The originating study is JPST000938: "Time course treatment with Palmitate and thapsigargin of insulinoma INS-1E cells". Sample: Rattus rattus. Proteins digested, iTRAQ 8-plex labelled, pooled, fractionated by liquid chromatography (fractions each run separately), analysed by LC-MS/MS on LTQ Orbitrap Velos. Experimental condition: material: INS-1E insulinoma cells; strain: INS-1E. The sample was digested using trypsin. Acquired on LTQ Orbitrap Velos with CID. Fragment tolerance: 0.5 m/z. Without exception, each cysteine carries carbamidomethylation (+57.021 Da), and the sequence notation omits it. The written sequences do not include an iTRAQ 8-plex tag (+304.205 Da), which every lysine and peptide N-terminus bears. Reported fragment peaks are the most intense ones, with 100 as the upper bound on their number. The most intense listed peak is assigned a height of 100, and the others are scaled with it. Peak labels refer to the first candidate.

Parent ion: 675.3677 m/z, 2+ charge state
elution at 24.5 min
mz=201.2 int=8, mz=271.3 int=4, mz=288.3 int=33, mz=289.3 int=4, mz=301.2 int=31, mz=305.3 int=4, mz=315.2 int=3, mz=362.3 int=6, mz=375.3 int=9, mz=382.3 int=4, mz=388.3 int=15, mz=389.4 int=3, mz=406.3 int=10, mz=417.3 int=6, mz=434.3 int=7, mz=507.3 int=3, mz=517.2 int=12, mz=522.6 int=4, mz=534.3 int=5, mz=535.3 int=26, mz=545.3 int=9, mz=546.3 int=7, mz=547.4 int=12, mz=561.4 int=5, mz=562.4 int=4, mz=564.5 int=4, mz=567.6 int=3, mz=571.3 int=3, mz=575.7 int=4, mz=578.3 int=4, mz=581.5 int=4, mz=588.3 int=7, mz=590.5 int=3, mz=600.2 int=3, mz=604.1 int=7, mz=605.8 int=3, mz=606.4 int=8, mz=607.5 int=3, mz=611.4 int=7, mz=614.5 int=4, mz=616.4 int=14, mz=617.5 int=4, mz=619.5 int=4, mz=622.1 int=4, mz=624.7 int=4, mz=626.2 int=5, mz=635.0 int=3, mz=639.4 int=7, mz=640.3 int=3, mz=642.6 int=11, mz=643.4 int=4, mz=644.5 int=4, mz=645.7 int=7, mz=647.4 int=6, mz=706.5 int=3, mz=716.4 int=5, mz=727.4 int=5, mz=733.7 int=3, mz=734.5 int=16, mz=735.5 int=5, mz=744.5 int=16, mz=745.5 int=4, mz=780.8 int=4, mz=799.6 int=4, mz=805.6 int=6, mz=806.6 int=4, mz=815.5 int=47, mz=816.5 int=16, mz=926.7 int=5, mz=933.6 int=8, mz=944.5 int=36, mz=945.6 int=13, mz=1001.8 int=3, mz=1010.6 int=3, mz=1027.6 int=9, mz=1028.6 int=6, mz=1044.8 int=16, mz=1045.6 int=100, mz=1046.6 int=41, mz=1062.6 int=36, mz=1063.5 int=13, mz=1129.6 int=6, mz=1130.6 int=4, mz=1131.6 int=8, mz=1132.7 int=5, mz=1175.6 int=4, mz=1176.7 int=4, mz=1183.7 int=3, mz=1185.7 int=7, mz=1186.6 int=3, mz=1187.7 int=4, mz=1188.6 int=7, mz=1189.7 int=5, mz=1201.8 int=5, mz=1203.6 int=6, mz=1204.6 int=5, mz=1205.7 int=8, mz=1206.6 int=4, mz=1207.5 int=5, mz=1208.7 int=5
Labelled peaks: b7-NH3 (1045.6), y7 (815.5), b7-NH3 isotope (1046.6), b7 (1062.6), y8 (944.5), y2 (288.3), b2 (535.3), b4 (734.5), y6 (744.5), y7 isotope (816.5), y5 (616.4), y8 isotope (945.6), b7 isotope (1063.5), b2-H2O (517.2), b1 (406.3), y4 (545.3), b6 (933.6), b3 (606.4), b5 (805.6), y3 (417.3), b4-H2O (716.4), b4 isotope (735.5), y6-NH3 (727.4), y5 isotope (617.5), b8 (1175.6), y6 isotope (745.5), y2-NH3 (271.3), b3 isotope (607.5), a2 (507.3)
Suggested sequence: TEAQAQELR 99%
Modified residues: only the fixed ones | Formula: C49[13C]7H96N17[15N]O20 | Theoretical neutral mass: 1348.7253 Da | Error: -3.3 ppm | Bonds covered: 8 of 8 | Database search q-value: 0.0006 | Order not shown by the fragments: none